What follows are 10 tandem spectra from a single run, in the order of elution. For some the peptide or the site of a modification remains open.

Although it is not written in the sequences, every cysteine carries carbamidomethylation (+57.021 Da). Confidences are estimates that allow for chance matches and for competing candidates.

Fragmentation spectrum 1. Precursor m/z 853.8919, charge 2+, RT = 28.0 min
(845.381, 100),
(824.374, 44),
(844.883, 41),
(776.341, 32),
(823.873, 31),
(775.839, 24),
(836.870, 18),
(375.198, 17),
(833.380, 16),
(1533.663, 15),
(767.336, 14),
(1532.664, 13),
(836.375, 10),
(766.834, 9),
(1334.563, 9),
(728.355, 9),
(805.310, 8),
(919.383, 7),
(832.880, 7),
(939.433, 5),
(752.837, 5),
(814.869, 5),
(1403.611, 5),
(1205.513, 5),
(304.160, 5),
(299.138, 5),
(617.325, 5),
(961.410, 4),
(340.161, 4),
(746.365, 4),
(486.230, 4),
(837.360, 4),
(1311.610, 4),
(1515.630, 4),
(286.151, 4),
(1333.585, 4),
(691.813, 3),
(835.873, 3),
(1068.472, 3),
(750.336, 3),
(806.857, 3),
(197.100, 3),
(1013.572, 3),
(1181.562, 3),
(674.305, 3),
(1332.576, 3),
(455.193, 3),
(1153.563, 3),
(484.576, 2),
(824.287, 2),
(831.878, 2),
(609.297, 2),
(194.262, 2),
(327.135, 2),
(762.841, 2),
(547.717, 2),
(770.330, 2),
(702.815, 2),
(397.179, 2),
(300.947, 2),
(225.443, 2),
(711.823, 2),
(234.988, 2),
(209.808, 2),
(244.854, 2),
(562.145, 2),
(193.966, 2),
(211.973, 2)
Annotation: precursor-NH3++ = 845.381, precursor-H2O++ = 844.883, y3 = 375.198, b12 M+1 = 1533.663, b12++ M+1 = 767.336, b12 = 1532.664, b12++ = 766.834, y6-H2O = 728.355, b6 = 805.310, b11 = 1403.611, y2 = 304.160, a2 = 299.138, y5 = 617.325, b7 = 961.410, y6 = 746.365, y4-H2O = 486.230, b12-NH3 = 1515.630, y2-H2O = 286.151, b10 M+1 = 1333.585, b10 = 1332.576, b3 = 455.193, b2 = 327.135
Peptide call: YYQQAERELEAER plus a sodium ion in place of a proton (+21.982 Da), site not determined - 0.90

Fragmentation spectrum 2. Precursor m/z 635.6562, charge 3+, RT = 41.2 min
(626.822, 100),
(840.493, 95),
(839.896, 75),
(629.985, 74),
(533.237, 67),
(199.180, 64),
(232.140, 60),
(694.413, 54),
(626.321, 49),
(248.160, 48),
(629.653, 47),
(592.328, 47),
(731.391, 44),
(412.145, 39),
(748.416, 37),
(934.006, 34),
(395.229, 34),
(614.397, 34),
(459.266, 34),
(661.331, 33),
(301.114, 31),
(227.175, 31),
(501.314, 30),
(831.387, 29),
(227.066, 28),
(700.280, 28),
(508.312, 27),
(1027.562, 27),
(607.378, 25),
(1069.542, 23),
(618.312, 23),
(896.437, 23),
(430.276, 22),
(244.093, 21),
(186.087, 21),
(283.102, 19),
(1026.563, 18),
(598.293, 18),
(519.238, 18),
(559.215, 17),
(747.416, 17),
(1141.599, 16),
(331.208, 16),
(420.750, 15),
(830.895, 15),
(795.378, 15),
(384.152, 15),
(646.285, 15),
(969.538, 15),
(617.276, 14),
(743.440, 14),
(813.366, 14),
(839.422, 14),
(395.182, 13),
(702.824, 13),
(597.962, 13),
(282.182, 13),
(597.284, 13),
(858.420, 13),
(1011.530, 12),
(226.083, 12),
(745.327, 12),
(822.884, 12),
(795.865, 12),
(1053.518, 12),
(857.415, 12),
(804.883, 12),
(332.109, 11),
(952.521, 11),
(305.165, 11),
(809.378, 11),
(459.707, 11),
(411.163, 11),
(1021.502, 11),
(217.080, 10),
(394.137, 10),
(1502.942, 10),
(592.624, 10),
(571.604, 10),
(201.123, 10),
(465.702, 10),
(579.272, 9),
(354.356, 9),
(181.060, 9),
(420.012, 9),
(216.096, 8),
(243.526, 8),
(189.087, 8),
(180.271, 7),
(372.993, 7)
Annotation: y8 = 840.493, y15++ = 839.896, precursor-NH3+++ = 629.985, b9++ = 533.237, a2 = 199.180, precursor-H2O+++ = 629.653, b4-NH3 = 395.229, y6 = 614.397, y11++ = 661.331, b2 = 227.175, y5 = 501.314, y15-NH3++ = 831.387, y16++ = 896.437, y4 = 430.276, y16+++ M+1 = 598.293, y8++ = 420.750, y15-H2O++ = 830.895, y14-H2O++ = 795.378, b11++ = 646.285, y7 = 743.440, b12++ = 702.824, y16+++ = 597.962, y10++ = 597.284, y14-NH3++ = 795.865, b16-NH3++ = 857.415, b15++ = 809.378
Peptide call: LLANGDKWEPELAAAIR with a calcium ion in place of two protons (+37.947 Da) (unlocalised) - 0.90

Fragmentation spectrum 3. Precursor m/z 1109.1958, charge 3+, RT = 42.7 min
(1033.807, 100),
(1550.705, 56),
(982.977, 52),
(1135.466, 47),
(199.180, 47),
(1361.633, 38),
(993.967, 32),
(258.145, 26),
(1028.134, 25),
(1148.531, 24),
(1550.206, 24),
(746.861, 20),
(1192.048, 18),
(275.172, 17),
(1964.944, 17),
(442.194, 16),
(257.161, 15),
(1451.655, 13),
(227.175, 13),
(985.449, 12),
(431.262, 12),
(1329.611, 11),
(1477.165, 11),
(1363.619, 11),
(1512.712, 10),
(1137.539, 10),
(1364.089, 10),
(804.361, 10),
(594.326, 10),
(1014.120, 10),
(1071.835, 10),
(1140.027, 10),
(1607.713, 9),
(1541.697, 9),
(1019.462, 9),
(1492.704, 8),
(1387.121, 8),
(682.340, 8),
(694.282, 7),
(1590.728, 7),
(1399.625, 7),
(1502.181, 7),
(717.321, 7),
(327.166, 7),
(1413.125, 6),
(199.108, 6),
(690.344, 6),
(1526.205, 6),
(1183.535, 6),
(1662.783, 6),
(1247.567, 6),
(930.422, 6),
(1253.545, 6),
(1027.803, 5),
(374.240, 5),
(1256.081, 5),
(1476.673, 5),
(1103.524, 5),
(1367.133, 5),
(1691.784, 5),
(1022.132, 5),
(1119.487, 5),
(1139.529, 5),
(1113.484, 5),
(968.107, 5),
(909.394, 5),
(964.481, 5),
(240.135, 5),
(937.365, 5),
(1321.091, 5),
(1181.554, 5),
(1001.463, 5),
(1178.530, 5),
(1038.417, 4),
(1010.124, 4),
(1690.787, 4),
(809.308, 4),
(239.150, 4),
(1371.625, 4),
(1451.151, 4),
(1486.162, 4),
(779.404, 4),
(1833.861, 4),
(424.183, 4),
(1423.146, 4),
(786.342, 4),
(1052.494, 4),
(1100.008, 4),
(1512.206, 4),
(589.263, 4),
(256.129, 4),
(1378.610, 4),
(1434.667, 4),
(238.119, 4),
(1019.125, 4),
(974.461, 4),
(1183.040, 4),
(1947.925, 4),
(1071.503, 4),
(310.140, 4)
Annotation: y29+++ = 1033.807, y29++ M+1 = 1550.705, y18++ = 982.977, a2 = 199.180, b13 = 1361.633, y2-NH3 = 258.145, y21++ = 1148.531, y29++ = 1550.206, y14++ = 746.861, y22++ = 1192.048, y2 = 275.172, y18 = 1964.944, int. PTGAD = 442.194, y2-H2O = 257.161, y27++ M+1 = 1451.655, b2 = 227.175, y4 = 431.262, y24++ = 1329.611, b28++ M+1 = 1477.165, y5 = 594.326, y30+++ M+1 = 1071.835, y21-NH3++ = 1140.027, y29-NH3++ = 1541.697, y14 = 1492.704, y25++ = 1387.121, y13++ = 682.340, y15-NH3 = 1590.728, int. PTGA = 327.166, int. PT = 199.108, b29++ = 1526.205, y22-NH3++ = 1183.535, y23-NH3++ = 1247.567, y3 = 374.240, y23++ = 1256.081, b28++ = 1476.673, precursor-NH3+++ = 1103.524, y21-H2O++ = 1139.529, y9 = 964.481, y24-NH3++ = 1321.091, b22++ = 1181.554, y27++ = 1451.151, y7 = 779.404, b17 = 1833.861, y20++ = 1100.008, int. PTGADF = 589.263, int. PTG = 256.129, y25-NH3++ = 1378.610, int. PTG-H2O = 238.119, y18-NH3++ = 974.461, y22-H2O++ = 1183.040, y18-NH3 = 1947.925, y30+++ = 1071.503
Peptide call: LIPTGADFQSPPDPFIDEGARDNAANYGVQK with a sodium ion in place of a proton (+21.982 Da); the site is not settled - 0.90

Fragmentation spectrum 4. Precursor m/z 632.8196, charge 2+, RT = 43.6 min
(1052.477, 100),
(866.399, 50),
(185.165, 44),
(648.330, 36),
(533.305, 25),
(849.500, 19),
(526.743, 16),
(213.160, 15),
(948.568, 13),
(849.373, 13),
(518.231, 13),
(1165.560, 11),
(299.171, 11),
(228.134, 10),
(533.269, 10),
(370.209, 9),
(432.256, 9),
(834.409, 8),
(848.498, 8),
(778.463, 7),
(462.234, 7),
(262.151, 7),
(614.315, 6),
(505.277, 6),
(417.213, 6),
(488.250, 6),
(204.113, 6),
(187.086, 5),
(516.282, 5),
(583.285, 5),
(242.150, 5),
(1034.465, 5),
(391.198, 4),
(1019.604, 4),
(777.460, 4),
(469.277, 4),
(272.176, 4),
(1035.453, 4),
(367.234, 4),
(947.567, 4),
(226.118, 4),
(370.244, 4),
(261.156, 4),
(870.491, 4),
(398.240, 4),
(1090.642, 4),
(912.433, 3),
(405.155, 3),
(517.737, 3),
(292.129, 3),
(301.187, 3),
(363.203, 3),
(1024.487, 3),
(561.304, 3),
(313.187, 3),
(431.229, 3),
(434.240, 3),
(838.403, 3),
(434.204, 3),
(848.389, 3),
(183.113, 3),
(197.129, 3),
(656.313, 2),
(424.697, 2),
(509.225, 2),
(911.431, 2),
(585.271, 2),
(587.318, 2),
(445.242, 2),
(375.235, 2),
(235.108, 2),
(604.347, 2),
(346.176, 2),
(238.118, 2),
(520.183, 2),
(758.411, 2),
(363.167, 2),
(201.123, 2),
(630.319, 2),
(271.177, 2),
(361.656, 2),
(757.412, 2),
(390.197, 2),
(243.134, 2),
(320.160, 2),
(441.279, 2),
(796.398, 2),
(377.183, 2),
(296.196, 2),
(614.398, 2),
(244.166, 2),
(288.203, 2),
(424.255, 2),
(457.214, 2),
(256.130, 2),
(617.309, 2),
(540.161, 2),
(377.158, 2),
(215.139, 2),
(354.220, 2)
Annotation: y8 = 1052.477, y7 = 866.399, a2 = 185.165, y6 = 648.330, y5 = 533.305, y8++ = 526.743, b2 = 213.160, y7-NH3 = 849.373, y8-NH3++ = 518.231, y9 = 1165.560, y4 = 432.256, y2 = 262.151, y5-NH3 = 516.282, y9++ = 583.285, y8-H2O = 1034.465, y8-NH3 = 1035.453, int. WW[Dioxidation] = 405.155, y8-H2O++ = 517.737, y7-H2O = 848.389, int. LS-H2O = 183.113, y7-H2O++ = 424.697, y3 = 375.235, int. WW[Dioxidation]D = 520.183, int. LS = 201.123, y6-H2O = 630.319, b4 = 617.309, int. WW[Dioxidation]-CO = 377.158
Peptide call: VLWW[Dioxidation]DTGLSR - 0.90

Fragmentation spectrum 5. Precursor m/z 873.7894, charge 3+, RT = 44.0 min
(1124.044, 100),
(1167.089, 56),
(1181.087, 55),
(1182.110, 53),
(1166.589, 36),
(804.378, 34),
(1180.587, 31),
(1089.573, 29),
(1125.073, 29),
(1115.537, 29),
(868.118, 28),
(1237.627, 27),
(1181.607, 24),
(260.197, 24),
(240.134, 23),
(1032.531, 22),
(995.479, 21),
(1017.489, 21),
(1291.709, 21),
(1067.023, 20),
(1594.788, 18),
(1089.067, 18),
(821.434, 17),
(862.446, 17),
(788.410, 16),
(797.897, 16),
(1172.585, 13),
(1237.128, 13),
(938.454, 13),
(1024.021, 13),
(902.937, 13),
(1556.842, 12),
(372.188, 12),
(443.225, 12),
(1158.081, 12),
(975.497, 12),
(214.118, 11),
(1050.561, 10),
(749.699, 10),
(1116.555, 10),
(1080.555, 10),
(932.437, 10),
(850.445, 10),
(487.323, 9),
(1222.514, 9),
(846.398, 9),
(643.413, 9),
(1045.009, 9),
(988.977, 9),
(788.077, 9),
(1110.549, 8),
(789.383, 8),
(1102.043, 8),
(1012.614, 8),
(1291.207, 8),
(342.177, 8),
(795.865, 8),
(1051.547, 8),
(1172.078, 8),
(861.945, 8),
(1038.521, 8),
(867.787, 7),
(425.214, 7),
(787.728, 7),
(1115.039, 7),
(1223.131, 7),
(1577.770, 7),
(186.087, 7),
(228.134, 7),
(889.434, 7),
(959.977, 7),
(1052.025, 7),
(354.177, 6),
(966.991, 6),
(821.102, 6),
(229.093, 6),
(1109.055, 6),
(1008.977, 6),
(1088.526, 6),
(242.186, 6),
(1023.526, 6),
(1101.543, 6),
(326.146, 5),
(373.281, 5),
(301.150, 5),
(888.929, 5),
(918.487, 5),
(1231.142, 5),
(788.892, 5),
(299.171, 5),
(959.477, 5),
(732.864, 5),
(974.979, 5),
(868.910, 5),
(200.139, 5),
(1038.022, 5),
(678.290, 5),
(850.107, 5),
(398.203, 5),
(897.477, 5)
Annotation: b21++ = 1124.044, b22++ M+1 = 1181.087, y21++ M+1 = 1182.110, b15++ = 804.378, b22++ = 1180.587, y19++ M+1 = 1089.573, b21-NH3++ = 1115.537, precursor-NH3+++ = 868.118, b23++ M+1 = 1237.627, y21++ = 1181.607, y2 = 260.197, b3-H2O = 240.134, y18++ = 1032.531, b19++ = 1017.489, b20++ = 1067.023, y14 = 1594.788, y19++ = 1089.067, y22+++ M+1 = 821.434, y21+++ M+1 = 788.410, y14++ = 797.897, b22-NH3++ M+1 = 1172.585, b23++ = 1237.128, y18-NH3++ = 1024.021, b4 = 372.188, b5 = 443.225, int. VN = 214.118, y19-NH3++ = 1080.555, b17++ = 932.437, y23+++ M+1 = 850.445, y4 = 487.323, y6 = 643.413, b18++ = 988.977, y21+++ = 788.077, y14-NH3++ = 789.383, y9 = 1012.614, int. LNN = 342.177, b15-NH3++ = 795.865, b22-NH3++ = 1172.078, y15++ = 861.945, precursor-H2O+++ = 867.787, b5-H2O = 425.214, b21-H2O++ = 1115.039, y14-NH3 = 1577.770, int. NA = 186.087, int. LN = 228.134, b4-H2O = 354.177, y17-NH3++ = 966.991, y22+++ = 821.102, int. NN = 229.093, b19-NH3++ = 1008.977, y2-H2O = 242.186, y18-H2O++ = 1023.526, y3 = 373.281, int. SVN = 301.150, y16++ = 918.487, y22++ = 1231.142, y14-H2O++ = 788.892, int. NAL = 299.171, int. LN-CO = 200.139, y23+++ = 850.107, b9 = 897.477
Peptide call: ASVNALNNLKPANFDQQLGVNIIK, carrying a calcium ion in place of two protons (+37.947 Da) at an undetermined site - 0.90

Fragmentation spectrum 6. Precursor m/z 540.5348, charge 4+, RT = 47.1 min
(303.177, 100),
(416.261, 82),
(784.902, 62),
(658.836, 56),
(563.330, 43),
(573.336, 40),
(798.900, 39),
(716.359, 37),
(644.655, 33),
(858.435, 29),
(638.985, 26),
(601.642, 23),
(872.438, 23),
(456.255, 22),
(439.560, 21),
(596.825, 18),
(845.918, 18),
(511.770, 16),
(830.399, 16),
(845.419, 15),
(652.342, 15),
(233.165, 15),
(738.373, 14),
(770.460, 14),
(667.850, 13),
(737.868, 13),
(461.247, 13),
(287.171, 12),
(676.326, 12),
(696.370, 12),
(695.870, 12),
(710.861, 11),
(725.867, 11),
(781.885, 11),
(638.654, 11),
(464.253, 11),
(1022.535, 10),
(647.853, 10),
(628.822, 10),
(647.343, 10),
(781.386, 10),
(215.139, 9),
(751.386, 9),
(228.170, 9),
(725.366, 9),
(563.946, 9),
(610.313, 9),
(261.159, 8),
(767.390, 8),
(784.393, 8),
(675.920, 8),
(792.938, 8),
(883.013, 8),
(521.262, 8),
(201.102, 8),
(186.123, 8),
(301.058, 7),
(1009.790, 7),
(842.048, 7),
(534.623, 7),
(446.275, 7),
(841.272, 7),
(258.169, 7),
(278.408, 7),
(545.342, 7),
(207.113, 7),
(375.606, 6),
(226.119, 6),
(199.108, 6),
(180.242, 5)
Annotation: no ion series assigned
Peptide call: unknown

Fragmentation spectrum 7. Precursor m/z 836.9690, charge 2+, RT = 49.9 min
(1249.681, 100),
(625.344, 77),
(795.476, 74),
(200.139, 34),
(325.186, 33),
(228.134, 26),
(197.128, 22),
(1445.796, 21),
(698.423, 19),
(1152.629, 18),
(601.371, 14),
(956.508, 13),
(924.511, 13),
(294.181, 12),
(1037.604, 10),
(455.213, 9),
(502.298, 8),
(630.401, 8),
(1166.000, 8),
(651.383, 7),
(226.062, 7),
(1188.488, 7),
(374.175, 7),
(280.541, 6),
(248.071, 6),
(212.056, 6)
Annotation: y11 = 1249.681, y11++ = 625.344, y7 = 795.476, a2 = 200.139, b3 = 325.186, b2 = 228.134, int. PV = 197.128, y13 = 1445.796, y6 = 698.423, y10 = 1152.629, y5 = 601.371, y8 = 924.511, y2 = 294.181, y9 = 1037.604, int. PN[Deamidated]LE = 455.213, int. PPPPL = 502.298, int. PPPPLK = 630.401
Peptide call: NLPVPN[Deamidated]LEPPPPLKF - 0.99

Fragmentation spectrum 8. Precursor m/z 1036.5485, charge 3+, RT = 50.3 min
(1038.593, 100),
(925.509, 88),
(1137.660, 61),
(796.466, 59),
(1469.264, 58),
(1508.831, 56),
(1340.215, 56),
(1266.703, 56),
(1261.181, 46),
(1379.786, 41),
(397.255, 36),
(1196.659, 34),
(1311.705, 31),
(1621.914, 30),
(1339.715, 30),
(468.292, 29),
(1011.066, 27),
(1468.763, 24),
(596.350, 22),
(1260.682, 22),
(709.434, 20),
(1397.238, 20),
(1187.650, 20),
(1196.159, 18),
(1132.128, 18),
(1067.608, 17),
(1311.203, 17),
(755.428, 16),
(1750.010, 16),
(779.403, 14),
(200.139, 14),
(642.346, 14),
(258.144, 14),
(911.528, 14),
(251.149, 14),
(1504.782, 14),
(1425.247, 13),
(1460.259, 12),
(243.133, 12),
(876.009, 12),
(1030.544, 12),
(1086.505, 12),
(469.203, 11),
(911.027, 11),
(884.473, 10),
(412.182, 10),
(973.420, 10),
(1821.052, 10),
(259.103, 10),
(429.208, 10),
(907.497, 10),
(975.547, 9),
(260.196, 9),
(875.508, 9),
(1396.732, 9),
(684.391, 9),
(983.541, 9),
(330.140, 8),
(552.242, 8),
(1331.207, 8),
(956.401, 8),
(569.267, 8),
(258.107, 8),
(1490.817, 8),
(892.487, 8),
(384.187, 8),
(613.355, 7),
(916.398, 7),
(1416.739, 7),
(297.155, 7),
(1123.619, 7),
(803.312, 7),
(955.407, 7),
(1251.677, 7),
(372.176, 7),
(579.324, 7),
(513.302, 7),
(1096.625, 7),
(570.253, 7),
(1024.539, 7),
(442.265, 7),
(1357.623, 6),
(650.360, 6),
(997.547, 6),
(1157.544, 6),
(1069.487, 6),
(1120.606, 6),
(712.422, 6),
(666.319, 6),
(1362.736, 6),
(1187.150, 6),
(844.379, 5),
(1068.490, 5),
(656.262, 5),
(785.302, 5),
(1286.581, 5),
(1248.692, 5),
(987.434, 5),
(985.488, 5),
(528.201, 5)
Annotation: y9 = 1038.593, y8 = 925.509, y10 = 1137.660, y7 = 796.466, y27++ M+1 = 1469.264, y13 = 1508.831, y24++ M+1 = 1340.215, y11 = 1266.703, y22++ M+1 = 1261.181, y12 = 1379.786, y3 = 397.255, y21++ M+1 = 1196.659, y23++ M+1 = 1311.705, y14 = 1621.914, y24++ = 1339.715, y4 = 468.292, y18++ = 1011.066, y27++ = 1468.763, y5 = 596.350, y22++ = 1260.682, y6 = 709.434, y25++ M+1 = 1397.238, y21-NH3++ = 1187.650, y21++ = 1196.159, y20++ = 1132.128, y19++ = 1067.608, y23++ = 1311.203, y15 = 1750.010, int. AK = 200.139, b3 = 258.144, y16++ M+1 = 911.528, int. HL = 251.149, y26++ = 1425.247, y27-NH3++ = 1460.259, int. EI = 243.133, y15++ M+1 = 876.009, precursor-NH3+++ = 1030.544, b11 = 1086.505, b6-NH3 = 469.203, y16++ = 911.027, b5-NH3 = 412.182, b10 = 973.420, y16 = 1821.052, int. SGN = 259.103, b5 = 429.208, y8-H2O = 907.497, y17++ = 975.547, y2 = 260.196, y15++ = 875.508, y25++ = 1396.732, int. ASGN = 330.140, y24-NH3++ = 1331.207, b10-NH3 = 956.401, b7-H2O = 569.267, int. EQ = 258.107, y13-H2O = 1490.817, y26-NH3++ = 1416.739, b4-H2O = 297.155, y20-NH3++ = 1123.619, b10-H2O = 955.407, y22-H2O++ = 1251.677, int. ELE = 372.176, y5-NH3 = 579.324, b7-NH3 = 570.253, int. EAKI = 442.265, b14 = 1357.623, b12 = 1157.544, b11-NH3 = 1069.487, y21-H2O++ = 1187.150, b9 = 844.379, b11-H2O = 1068.490, b13 = 1286.581, y11-H2O = 1248.692, b19++ = 985.488
Peptide call: VASGNGTEQEIAEAKIELEVLESLQAHLK via the M+1 peak - 0.99

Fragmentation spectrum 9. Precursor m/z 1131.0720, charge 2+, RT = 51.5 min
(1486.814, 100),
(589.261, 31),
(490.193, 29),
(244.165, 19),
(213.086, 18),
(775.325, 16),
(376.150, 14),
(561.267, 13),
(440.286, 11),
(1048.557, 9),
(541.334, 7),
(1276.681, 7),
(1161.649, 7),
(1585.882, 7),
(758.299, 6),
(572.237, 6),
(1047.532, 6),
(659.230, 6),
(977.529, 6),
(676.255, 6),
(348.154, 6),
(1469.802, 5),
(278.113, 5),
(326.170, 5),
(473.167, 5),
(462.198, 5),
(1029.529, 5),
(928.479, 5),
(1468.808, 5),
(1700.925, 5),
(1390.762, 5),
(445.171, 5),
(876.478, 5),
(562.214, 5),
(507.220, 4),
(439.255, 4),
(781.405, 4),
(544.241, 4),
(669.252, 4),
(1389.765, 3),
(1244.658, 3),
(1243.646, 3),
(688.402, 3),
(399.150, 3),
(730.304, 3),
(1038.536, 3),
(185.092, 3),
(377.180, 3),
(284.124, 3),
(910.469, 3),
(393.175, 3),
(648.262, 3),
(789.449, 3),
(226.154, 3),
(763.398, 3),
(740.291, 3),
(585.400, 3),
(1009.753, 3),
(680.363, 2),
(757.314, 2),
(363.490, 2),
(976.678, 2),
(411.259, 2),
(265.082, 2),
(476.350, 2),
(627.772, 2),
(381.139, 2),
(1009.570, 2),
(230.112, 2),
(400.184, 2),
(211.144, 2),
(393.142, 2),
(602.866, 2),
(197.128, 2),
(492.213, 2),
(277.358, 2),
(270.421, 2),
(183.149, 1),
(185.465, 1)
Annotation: y14 = 1486.814, int. PDYNV = 589.261, int. PDYN = 490.193, y2 = 244.165, int. PD = 213.086, b7 = 775.325, int. PDY = 376.150, y4 = 440.286, y10 = 1048.557, y5 = 541.334, y12 = 1276.681, y11 = 1161.649, y15 = 1585.882, b7-NH3 = 758.299, b6-NH3 = 659.230, y9 = 977.529, b6 = 676.255, y14-H2O M+1 = 1469.802, int. YN = 278.113, int. PID = 326.170, y19-NH3++ = 1029.529, y14-H2O = 1468.808, y13 M+1 = 1390.762, y8 = 876.478, b5 = 562.214, int. PIDI = 439.255, y13 = 1389.765, y6 = 688.402, b4 = 399.150, int. PD-CO = 185.092, int. YNV = 377.180, b3 = 284.124, a6 = 648.262, y7 = 789.449, y2-H2O = 226.154, b7-H2O = 757.314, b4-H2O = 381.139, int. PI = 211.144, int. DYN = 393.142, int. VP = 197.128, int. PI-CO = 183.149
Peptide call: N[Deamidated]APDYNVPIDIATSTFTPVPK - 0.90

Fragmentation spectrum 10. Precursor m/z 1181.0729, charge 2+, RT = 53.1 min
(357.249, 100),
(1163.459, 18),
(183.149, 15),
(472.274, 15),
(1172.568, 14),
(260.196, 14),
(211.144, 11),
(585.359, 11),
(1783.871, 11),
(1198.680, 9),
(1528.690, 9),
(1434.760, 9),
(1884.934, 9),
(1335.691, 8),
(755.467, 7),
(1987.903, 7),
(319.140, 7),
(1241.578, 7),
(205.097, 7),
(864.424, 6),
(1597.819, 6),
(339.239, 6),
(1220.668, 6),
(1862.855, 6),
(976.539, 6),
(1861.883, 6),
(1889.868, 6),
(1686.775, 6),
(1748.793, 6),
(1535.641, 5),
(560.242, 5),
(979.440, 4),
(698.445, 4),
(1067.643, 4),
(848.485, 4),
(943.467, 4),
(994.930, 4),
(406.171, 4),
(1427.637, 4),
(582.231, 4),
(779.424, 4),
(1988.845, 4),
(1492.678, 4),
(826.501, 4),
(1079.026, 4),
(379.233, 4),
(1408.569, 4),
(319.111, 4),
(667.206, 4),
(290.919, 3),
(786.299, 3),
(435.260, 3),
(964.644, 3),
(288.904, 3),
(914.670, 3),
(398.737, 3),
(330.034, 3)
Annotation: y3 = 357.249, b11 = 1163.459, int. PL-CO = 183.149, y4 = 472.274, precursor-NH3++ = 1172.568, y2 = 260.196, int. PL = 211.144, y5 = 585.359, y16 = 1783.871, y11 = 1198.680, y13 = 1434.760, y17 = 1884.934, y12 = 1335.691, y7 = 755.467, b3 = 319.140, b2 = 205.097, y14 = 1597.819, y3-H2O = 339.239, a18 = 1861.883, b18 = 1889.868, b14 = 1535.641, b6-H2O = 560.242, y6 = 698.445, y10 = 1067.643, b4 = 406.171, y8 = 826.501, y20++ = 1079.026
Peptide call: GFNSATGEYVDMIQAGILDPLK + a sodium ion in place of a proton (+21.982 Da) (site open) - 0.90

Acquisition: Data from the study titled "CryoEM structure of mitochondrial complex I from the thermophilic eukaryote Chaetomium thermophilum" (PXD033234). organism=Thermochaetoides thermophila. Mitochondrial complex I was purified from the thermophilic fungus Chaetomium thermophilum for a cryo-EM structure study. A single proteomic run checks the protein composition of the purified complex. The sample: material: purified mitochondrial complex I. Proteolytic enzyme: trypsin. How were the spectra acquired? On Orbitrap Fusion Lumos, using HCD.